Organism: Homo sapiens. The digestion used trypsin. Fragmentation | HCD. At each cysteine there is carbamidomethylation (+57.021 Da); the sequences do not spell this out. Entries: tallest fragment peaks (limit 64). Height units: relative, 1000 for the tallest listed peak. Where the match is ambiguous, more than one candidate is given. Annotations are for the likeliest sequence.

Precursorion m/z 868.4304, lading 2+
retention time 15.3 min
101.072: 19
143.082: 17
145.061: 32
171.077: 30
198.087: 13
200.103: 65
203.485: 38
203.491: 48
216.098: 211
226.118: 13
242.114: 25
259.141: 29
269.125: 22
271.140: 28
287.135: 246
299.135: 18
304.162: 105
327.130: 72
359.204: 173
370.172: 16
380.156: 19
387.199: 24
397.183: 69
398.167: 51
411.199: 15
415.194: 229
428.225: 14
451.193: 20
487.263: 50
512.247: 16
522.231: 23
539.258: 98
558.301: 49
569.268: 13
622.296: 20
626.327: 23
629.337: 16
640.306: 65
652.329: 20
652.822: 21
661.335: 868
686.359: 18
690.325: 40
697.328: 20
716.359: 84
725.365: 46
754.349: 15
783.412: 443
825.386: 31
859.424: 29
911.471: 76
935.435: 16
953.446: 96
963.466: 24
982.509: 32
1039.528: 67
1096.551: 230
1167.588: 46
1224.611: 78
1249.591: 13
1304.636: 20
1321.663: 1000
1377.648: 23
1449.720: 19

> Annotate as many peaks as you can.
359.204	y3 +PSR
487.263	y4 +Q
558.301	y5 +A
629.337	y6 +A
686.359	y7 +G
783.412	y8 +P
911.471	y9 +Q
982.509	y10 +A
1039.528	y11 +G
1096.551	y12 +G
1167.588	y13 +A
1224.611	y14 +G
1321.663	y15 +P
661.335	y15^2+
1449.720	y16 +Q
725.365	y16^2+
145.061	b2 +SG
216.098	b3 +A
287.135	b4 +A
415.194	b5 +Q
512.247	b6 +P
569.268	b7 +G
640.306	b8 +A
697.328	b9 +G
754.349	b10 +G
825.386	b11 +A
953.446	b12 +Q
1249.591	b16
1377.648	b17 +Q
1304.636	y15-NH3
652.329	y15-H2O^2+
652.822	y15-NH3^2+
716.359	y16-H2O^2+
198.087	b3-H2O
269.125	b4-H2O
397.183	b5-H2O
398.167	b5-NH3
622.296	b8-H2O
935.435	b12-H2O
259.141	a4
387.199	a5
859.424	parent-H2O^2+
143.082	internal-AA
200.103	internal-AQ
226.118	internal-QP
271.140	internal-AAQ
411.199	internal-PGAGGA
101.072	Imm-Q

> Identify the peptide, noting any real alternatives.
SGAAQPGAGGAQPGAAQPSR
Confidence: 0.99

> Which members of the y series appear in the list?
y3, y4, y5, y6, y7, y8, y9, y10, y11, y12, y13, y14, y15 and y16.